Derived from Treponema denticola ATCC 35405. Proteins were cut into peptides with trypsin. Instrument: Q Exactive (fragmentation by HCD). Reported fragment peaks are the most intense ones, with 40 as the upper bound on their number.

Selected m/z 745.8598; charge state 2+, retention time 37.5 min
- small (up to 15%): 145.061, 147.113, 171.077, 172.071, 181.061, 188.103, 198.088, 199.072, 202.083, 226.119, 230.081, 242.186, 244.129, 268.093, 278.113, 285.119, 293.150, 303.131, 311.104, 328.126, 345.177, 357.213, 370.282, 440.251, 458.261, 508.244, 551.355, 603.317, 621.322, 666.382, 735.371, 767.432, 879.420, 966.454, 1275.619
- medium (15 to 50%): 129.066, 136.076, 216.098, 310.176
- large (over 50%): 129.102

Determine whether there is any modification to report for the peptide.
Modifications to report: none.

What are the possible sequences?
TNSGSNYTDKLKY (secure)

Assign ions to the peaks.
b(2) (216.098), y(2) (310.176), imm. Y (136.076), internal-TDKL (458.261), y(4) (551.355), b(2)-17 (199.072), internal-TDK (345.177), b(3) (303.131), a(2) (188.103), y(2)-17 (293.150), internal-KLK (370.282), y(6) (767.432), b(3)-18 (285.119), b(2)-18 (198.088), y(11) (1275.619), internal-YTDK (508.244), y(5) (666.382), internal-DKL (357.213)

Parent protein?
Galactose/glucose-binding lipoprotein (mglB, Q73KK1), residues 391 to 403.

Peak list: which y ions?
y2, y4, y5, y6 and y11.

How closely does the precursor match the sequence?
Calculated m/z: 745.8597; error: +0.1 ppm.

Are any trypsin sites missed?
Missed after K10 and K12; count 2.